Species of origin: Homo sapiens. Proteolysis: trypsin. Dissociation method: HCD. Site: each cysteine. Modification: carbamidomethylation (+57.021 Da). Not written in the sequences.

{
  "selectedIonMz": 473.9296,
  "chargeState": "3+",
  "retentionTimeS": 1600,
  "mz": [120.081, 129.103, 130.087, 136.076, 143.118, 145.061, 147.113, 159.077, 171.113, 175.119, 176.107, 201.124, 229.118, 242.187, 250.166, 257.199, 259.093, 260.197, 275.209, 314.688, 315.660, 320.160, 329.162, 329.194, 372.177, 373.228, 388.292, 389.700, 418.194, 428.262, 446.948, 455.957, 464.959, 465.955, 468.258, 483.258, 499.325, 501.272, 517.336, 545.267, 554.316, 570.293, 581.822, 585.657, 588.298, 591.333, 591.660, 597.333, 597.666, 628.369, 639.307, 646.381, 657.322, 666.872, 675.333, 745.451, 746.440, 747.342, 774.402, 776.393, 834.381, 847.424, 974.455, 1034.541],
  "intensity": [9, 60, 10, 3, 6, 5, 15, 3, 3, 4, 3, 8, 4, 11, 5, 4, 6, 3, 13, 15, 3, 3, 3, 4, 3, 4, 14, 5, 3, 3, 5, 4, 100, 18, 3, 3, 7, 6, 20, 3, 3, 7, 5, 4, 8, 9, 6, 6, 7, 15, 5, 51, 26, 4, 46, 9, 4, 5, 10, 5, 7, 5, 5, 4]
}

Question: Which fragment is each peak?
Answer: {"147.113": "y1 +K", "275.209": "y2 +K", "388.292": "y3 +L", "517.336": "y4 +E", "646.381": "y5 +E", "745.451": "y6 +V", "373.228": "y6^2", "1034.541": "y9 +DSS", "581.822": "y10^2 +K", "666.872": "y12^2 +GL", "145.061": "b2 +SG", "501.272": "b5 +LKD", "588.298": "b6 +S", "675.333": "b7 +S", "774.402": "b8 +V", "129.103": "y1-H2O", "130.087": "y1-NH3", "257.199": "y2-H2O", "499.325": "y4-H2O", "250.166": "y4-H2O^2", "628.369": "y5-H2O", "314.688": "y5-H2O^2", "483.258": "b5-H2O", "570.293": "b6-H2O", "657.322": "b7-H2O", "329.162": "b7-H2O^2", "468.258": "precursor-NH3^3", "143.118": "GL-CO internal", "171.113": "GL internal", "201.124": "VE-CO internal", "229.118": "VE internal", "242.187": "LK internal", "259.093": "EE internal", "372.177": "EEL internal", "418.194": "KDSS internal"}

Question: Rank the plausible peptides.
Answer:
  SGLKDSSVEELKK, probability 0.99